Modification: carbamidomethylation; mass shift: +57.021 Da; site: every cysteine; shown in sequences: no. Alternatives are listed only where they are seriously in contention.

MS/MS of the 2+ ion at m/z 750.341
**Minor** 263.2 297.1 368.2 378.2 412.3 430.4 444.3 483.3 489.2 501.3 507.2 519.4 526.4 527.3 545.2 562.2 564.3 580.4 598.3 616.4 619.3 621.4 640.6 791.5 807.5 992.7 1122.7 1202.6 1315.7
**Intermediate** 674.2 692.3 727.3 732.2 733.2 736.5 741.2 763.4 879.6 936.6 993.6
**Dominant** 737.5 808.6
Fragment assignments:
412.3  y3 +NLR[+10.0083]
526.4  y4 +N
640.6  y5 +N
737.5  y6 +P
808.6  y7 +A
879.6  y8 +A
936.6  y9 +G
993.6  y10 +G
263.2  b2 +FD
507.2  b4 +DE
564.3  b5 +G
621.4  b6 +G
692.3  b7 +A
763.4  b8 +A
1202.6  b12
1315.7  b13 +L
489.2  b4-18
674.2  b7-18
741.2  precursor-18^2
Likeliest peptide: FDDEGGAAPNNNLR[+10.0083] (99%)
Elemental formula: C55[13C]6H92N16[15N]4O24
Bond coverage: 11 of 13
Source protein: Uncharacterized protein (NWMN_1645, A0A0H3K8U0)
Protein positions: 109-122
Species: Staphylococcus aureus
Neutral mass: 1498.667 Da

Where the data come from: Taxonomy: Staphylococcus aureus subsp. aureus str. Newman. Proteolytic enzyme: trypsin. Fragment masses are of low resolution, good to about 0.5 m/z.